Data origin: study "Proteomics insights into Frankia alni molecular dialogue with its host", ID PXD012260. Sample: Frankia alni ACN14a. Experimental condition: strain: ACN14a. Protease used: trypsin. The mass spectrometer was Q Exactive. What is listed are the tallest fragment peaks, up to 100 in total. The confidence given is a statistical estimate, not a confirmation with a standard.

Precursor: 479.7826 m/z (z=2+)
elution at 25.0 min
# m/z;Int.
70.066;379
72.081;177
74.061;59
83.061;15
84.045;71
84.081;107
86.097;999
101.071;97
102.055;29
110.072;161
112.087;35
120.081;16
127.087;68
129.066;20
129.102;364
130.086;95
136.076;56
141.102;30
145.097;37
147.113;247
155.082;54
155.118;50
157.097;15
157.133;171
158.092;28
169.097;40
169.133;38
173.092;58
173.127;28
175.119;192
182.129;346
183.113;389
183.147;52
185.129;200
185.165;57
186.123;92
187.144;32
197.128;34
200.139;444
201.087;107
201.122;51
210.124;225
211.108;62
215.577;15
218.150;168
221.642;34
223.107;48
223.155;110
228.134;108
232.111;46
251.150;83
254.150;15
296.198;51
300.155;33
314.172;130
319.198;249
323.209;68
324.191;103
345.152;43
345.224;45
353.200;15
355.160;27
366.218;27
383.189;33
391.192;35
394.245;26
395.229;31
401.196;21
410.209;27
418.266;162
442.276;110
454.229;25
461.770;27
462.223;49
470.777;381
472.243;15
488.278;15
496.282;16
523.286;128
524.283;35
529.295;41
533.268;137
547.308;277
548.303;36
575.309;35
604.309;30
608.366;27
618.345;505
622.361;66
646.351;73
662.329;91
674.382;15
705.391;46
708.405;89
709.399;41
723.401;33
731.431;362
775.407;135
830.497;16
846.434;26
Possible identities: {"QVIAEVTAK": "99%"}
Molecular formula: C42H75N11O14; Calculated mass: 957.5495 Da; Error: +1.2 ppm; Intensity explained: 63%; Cleavages seen: 8 of 8; Protein match: MarR-family transcriptional regulator (FRAAL0115, Q0RUE5); Position in protein: 152-160; Protein's organism: Frankia alni; Neutral mass: 957.551 Da; Order not fixed by the main ion series: none
Ions assigned:
mz,ion
86.097,immonium L/I
618.345,y6
200.139,a2
470.777,precursor-H2O++
129.102,y1-H2O
731.431,y7
547.308,y5
319.198,y3
147.113,y1
210.124,b2-H2O
185.129,internal IA
72.081,immonium V
157.133,internal IA-CO
218.150,y2
418.266,y4
314.172,internal IAE
523.286,b5-H2O
228.134,b2
84.081,immonium K-NH3
201.087,internal AE
324.191,b3-NH3
101.071,a1
130.086,y1-NH3
84.045,immonium E-H2O
323.209,b3-H2O
622.361,b6-H2O
211.108,b2-NH3
74.061,immonium T
173.092,internal TA
155.082,internal TA-H2O
201.122,y2-NH3
529.295,y5-H2O
145.097,internal TA-CO
300.155,internal AEV
723.401,b7-H2O
395.229,b4-NH3
102.055,immonium E
366.218,y7++
394.245,b4-H2O
830.497,y8